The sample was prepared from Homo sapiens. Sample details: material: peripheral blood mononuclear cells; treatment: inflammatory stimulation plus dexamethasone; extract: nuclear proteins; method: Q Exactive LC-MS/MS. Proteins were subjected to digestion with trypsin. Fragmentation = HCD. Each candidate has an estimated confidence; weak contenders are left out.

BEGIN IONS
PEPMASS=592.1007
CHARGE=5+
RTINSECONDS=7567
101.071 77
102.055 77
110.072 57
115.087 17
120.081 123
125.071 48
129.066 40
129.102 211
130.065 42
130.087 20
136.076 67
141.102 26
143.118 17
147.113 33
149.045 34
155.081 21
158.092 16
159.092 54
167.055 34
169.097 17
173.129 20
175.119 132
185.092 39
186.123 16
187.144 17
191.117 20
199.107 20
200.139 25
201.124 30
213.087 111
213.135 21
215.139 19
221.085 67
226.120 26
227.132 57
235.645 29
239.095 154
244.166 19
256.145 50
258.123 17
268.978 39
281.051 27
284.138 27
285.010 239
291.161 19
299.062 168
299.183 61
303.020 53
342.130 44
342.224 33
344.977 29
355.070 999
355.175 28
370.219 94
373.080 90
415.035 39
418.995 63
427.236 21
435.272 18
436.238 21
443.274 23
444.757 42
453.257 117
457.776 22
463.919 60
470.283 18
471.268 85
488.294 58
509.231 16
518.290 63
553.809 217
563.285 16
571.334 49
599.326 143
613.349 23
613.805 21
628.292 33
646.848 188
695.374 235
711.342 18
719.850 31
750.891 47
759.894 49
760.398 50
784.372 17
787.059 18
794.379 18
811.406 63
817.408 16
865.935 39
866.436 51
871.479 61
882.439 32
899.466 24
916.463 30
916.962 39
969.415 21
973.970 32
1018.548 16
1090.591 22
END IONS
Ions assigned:
175.12,y1
435.27,y3
444.76,y7++
518.29,y8++
553.81,y9++
646.85,y10++
695.37,y11++
463.92,y11+++
759.89,y12++
817.41,y13++
865.94,y14++
916.46,y15++
973.97,y16++
299.18,b3
370.22,b4
471.27,b5
599.33,b6
811.41,b8
882.44,b9
563.29,b11++
613.81,b12++
719.85,b14++
784.37,b15++
158.09,y1-NH3
871.48,y7-NH3
436.24,y7-NH3++
1018.55,y8-NH3
750.89,y12-H2O++
453.26,b5-H2O
227.13,b5-H2O++
291.16,b6-H2O++
794.38,b8-NH3
711.34,b14-NH3++
342.22,a4
443.27,a5
571.33,a6
342.13,int PDE
355.18,int PWA
628.29,int PDAKDT
101.07,imm(Q)
102.06,imm(E)
120.08,imm(F)
159.09,imm(W)
760.40,y12++ iso1
866.44,y14++ iso1
916.96,y15++ iso1
Likeliest peptide: RAAATQPDAKDTPDEPWAFPAREFLR
Certainty: firm, 99%
Mods: none
Theoretical neutral mass: 2955.4628 Da
Intensity explained: 45%
Protein: Staphylococcal nuclease domain-containing protein 1 (SND1, Q7KZF4)
Position in protein: 62-87
Species: Homo sapiens
Order taken from the database: R1-A3, P7-D8, P20-E23, F24-L25